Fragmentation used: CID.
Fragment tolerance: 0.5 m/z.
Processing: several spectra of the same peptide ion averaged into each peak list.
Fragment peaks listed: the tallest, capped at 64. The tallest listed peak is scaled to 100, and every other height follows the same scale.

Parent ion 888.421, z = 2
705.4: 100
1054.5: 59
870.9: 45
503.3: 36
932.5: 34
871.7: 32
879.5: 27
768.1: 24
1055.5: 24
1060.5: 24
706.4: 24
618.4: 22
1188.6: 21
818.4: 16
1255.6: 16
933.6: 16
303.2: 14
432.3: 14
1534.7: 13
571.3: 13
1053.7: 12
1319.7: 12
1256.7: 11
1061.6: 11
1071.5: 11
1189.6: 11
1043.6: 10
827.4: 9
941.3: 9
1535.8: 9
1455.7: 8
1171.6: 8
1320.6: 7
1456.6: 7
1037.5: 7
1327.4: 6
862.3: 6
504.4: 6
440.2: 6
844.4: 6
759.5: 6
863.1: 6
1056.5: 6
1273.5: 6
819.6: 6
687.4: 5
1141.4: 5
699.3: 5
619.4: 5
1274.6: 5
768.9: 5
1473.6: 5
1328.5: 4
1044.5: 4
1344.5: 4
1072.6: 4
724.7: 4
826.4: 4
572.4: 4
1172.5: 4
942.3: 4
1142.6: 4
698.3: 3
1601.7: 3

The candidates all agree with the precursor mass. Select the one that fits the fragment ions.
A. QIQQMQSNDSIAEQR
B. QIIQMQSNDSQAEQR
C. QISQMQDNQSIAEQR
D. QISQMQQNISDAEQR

(D)

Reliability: 99%
Peaks accounted for: y(2) (303.2); y(3) (432.3); b(4)-17 (440.2); y(4) (503.3); y(4) iso1 (504.4); b(5)-17 (571.3); b(5)-17 iso1 (572.4); y(5) (618.4); y(5) iso1 (619.4); y(6)-18 (687.4); b(6)-18 (698.3); b(6)-17 (699.3); y(6) (705.4); y(6) iso1 (706.4); y(13)(2+) (768.1); y(7) (818.4); y(7) iso1 (819.6); b(7)-18 (826.4); b(7)-17 (827.4); b(7) (844.4); parent-18(2+) (879.5); y(8) (932.5); y(8) iso1 (933.6); a(9) or y(9)-17 (1043.6); b(9)-18 (1053.7); b(9)-17 (1054.5); b(9)-17 iso1 (1055.5); y(9) (1060.5); y(9) iso1 (1061.6); b(9) (1071.5); b(9) iso1 (1072.6); y(10)-17 (1171.6); y(10)-17 iso1 (1172.5); y(10) (1188.6); y(10) iso1 (1189.6); b(11)-18 (1255.6); b(11)-18 iso1 (1256.7); b(11) (1273.5); b(11) iso1 (1274.6); y(11) (1319.7); y(11) iso1 (1320.6); b(13)-18 (1455.7); b(13) (1473.6); y(13) (1534.7); y(13) iso1 (1535.8); b(14) (1601.7)